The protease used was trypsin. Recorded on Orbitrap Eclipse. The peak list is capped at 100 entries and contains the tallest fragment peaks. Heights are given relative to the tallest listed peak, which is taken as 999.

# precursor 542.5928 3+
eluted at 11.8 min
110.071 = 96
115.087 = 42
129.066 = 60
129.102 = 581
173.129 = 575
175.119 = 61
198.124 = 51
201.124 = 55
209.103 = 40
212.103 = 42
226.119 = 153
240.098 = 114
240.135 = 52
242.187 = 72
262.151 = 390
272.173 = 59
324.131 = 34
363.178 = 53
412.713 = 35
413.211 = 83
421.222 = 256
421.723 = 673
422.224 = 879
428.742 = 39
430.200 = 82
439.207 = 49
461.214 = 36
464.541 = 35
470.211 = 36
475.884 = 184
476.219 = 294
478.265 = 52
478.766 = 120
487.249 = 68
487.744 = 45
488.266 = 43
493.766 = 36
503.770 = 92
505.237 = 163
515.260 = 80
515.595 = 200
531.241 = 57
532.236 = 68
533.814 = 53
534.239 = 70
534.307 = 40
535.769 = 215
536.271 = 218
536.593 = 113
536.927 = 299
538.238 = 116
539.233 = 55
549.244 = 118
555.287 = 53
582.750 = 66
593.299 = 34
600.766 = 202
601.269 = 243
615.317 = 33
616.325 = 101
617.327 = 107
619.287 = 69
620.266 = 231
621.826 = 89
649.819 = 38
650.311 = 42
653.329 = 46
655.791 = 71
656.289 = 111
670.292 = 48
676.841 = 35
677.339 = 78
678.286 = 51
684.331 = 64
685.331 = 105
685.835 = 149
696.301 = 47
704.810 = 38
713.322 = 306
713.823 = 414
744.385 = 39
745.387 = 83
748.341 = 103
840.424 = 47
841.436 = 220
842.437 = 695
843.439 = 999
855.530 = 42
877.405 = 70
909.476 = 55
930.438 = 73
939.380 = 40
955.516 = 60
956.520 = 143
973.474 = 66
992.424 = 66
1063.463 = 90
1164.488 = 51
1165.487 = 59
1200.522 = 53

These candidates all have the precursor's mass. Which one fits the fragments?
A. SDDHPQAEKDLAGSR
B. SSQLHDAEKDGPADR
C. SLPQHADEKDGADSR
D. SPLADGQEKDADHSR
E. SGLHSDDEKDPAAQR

The peptide is SLPQHADEKDGADSR (C). b and y ions matched in the spectrum: 2 for A, 2 for B, 13 for C, 2 for D and 2 for E.

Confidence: fairly high, 90%
Peaks accounted for: [(110.07, "immonium H"), (173.13, "a2"), (175.12, "y1"), (201.12, "b2"), (262.15, "y2"), (324.13, "internal-HAD"), (363.18, "internal-PQH"), (430.20, "y4-H2O"), (439.21, "y8 2+"), (475.88, "y13 3+"), (476.22, "y13 3+ isotope"), (505.24, "y5"), (532.24, "y10 2+"), (536.59, "parent-H2O 3+"), (549.24, "internal-PQHAD"), (600.77, "y11 2+"), (601.27, "y11 2+ isotope"), (616.33, "b6-H2O"), (620.27, "y6"), (655.79, "y12-H2O 2+"), (656.29, "y12-NH3 2+"), (678.29, "internal-PQHADE"), (704.81, "y13-NH3 2+"), (713.32, "y13 2+"), (713.82, "y13 2+ isotope"), (877.41, "y8"), (992.42, "y9"), (1063.46, "y10"), (1200.52, "y11")]